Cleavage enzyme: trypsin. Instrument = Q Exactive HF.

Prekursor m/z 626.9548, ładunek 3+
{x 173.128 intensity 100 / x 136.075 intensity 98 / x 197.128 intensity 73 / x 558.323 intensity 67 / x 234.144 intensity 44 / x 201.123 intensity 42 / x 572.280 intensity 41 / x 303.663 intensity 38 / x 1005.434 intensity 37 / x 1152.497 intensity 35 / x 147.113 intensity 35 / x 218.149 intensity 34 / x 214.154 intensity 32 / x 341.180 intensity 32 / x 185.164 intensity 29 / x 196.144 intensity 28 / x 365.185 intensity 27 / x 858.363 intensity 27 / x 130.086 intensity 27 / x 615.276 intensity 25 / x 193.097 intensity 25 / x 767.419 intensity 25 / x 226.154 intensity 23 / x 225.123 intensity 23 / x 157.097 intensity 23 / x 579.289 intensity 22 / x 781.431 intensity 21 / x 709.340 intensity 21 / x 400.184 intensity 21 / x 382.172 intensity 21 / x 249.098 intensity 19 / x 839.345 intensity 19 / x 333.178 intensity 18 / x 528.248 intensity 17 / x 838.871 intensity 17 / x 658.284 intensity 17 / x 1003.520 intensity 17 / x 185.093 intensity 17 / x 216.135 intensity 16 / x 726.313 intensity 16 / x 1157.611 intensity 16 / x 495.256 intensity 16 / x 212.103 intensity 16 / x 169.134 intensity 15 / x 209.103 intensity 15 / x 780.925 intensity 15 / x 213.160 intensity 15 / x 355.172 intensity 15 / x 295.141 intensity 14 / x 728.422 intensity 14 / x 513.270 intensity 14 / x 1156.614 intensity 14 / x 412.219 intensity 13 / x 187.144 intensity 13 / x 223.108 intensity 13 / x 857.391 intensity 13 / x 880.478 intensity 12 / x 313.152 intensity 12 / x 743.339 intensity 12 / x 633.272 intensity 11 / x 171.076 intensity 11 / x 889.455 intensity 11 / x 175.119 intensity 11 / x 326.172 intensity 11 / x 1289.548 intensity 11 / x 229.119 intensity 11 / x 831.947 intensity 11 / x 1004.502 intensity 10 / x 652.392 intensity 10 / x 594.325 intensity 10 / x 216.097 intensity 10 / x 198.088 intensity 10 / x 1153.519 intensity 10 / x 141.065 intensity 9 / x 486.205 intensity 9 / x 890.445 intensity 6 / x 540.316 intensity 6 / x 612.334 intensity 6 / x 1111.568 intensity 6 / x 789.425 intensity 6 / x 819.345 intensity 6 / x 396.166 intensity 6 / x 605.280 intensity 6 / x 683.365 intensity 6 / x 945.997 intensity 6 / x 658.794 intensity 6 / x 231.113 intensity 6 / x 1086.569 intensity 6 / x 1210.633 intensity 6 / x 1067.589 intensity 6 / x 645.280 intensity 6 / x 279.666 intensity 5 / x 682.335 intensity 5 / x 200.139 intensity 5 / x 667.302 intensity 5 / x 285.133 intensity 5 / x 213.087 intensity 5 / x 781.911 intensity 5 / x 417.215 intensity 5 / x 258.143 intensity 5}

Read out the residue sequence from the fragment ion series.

The precursor sits at m/z 626.9548 with charge 3+, so the neutral mass is 1877.843 Da.

Here is the y series, read from the C-terminus and starting from water plus a proton (19.018):
y1 147.113: +128.095 = K
y2 234.144: +87.031 = S
y3 365.185: +131.041 = M
y4 528.248: +163.063 = Y
y5 615.276: +87.028 = S
y6 743.339: +128.063 = Q
y7 858.363: +115.024 = D
y8 1005.434: +147.071 = F
y9 1152.497: +147.063 = F
y10 1289.548: +137.051 = H
How far from the last y ion to MH+? 589.30 = a gap (residues unknown)

From these steps alone: [gap 589.30]HFFDQSYMSK.

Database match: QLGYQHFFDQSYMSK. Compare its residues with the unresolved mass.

QLGYQ weighs 589.286, for the gap of 589.30.
Whole peptide: calculated 1877.841 Da, measured 1877.843.

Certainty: high, 99%
Fragment matches: 147.113 -> y1 +K, 234.144 -> y2 +S, 365.185 -> y3 +M, 528.248 -> y4 +Y, 615.276 -> y5 +S, 743.339 -> y6 +Q, 858.363 -> y7 +D, 1005.434 -> y8 +F, 1152.497 -> y9 +F, 1289.548 -> y10 +H, 645.280 -> y10^2+, 819.345 -> y13^2+ +GYQ, 130.086 -> y1-NH3, 216.135 -> y2-H2O, 726.313 -> y6-NH3, 225.123 -> b2-NH3, 572.280 -> b5-H2O, 709.340 -> b6-H2O, 355.172 -> b6-H2O^2+, 857.391 -> b7-NH3, 667.302 -> b11-H2O^2+, 214.154 -> a2, 486.205 -> int(GYQH), 136.075 -> Imm-Y
Likely interfering peptide: SPNTIVLDTPVAHAEDLGLPKDAK, 4+, precursor 626.09. Ions: 185.093 -> b2, 218.149 -> y2, 333.178 -> y3, 400.184 -> b4, 558.323 -> y5, 612.334 -> b6, 1156.614 -> y11